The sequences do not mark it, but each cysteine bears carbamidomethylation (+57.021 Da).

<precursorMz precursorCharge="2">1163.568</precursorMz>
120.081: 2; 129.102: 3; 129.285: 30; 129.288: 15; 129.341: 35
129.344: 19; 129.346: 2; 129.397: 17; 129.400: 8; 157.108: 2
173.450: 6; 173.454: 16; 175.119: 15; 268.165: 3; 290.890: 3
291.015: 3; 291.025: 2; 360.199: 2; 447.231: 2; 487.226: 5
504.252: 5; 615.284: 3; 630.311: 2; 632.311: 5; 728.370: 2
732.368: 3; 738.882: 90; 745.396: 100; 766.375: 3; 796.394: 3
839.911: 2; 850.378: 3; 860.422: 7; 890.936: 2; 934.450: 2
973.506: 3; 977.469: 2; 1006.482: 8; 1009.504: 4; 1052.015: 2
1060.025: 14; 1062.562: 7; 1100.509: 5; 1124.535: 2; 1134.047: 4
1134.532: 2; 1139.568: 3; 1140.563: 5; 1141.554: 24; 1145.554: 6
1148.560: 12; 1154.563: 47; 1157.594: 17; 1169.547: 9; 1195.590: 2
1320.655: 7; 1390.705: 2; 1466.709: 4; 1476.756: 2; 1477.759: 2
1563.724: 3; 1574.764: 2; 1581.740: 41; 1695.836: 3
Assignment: ATLSSSTSDRYPSLDLQGSGQR - 0.99
Monoisotopic mass: 2325.1197 Da
Bonds covered: 14 of 21
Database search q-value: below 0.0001
Species: Sulfurospirillum multivorans
Precursor neutral mass: 2325.121 Da
Order not shown by the fragments: A1-S4, S5-T7, P12-S13, G20-Q21
Matched peaks:
120.081: 2 ?; 129.102: 3 ?; 129.285: 30 ?; 129.288: 15 ?; 129.341: 35 ?
129.344: 19 ?; 129.346: 2 ?; 129.397: 17 ?; 129.400: 8 ?; 157.108: 2 y1-H2O
173.450: 6 ?; 173.454: 16 ?; 175.119: 15 y1; 268.165: 3 b3-H2O; 290.890: 3 ?
291.015: 3 ?; 291.025: 2 ?; 360.199: 2 y3; 447.231: 2 y4; 487.226: 5 y5-NH3
504.252: 5 y5; 615.284: 3 y6-NH3; 630.311: 2 b7-H2O; 632.311: 5 y6; 728.370: 2 y7-NH3
732.368: 3 ?; 738.882: 90 y13++; 745.396: 100 y7; 766.375: 3 ?; 796.394: 3 y14++
839.911: 2 y15++; 850.378: 3 b9; 860.422: 7 y8; 890.936: 2 ?; 934.450: 2 ?
973.506: 3 y9; 977.469: 2 y18++; 1006.482: 8 b10; 1009.504: 4 ?; 1052.015: 2 ?
1060.025: 14 ?; 1062.562: 7 ?; 1100.509: 5 ?; 1124.535: 2 ?; 1134.047: 4 ?
1134.532: 2 ?; 1139.568: 3 ?; 1140.563: 5 y11-NH3; 1141.554: 24 a11; 1145.554: 6 ?
1148.560: 12 ?; 1154.563: 47 parent-H2O++; 1157.594: 17 y11; 1169.547: 9 b11; 1195.590: 2 ?
1320.655: 7 y12; 1390.705: 2 ?; 1466.709: 4 b14; 1476.756: 2 y13; 1477.759: 2 y13 M+1
1563.724: 3 b15-H2O; 1574.764: 2 y14-NH3; 1581.740: 41 b15; 1695.836: 3 ?

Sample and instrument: Species in the dataset: Sulfurospirillum multivorans and Sulfurospirillum cavolei NBRC 109482. Sample conditions: material: cells; extract: crude extract, short SDS gel cleanup. The sample was digested using trypsin. Instrument: Orbitrap Fusion (fragmentation by HCD).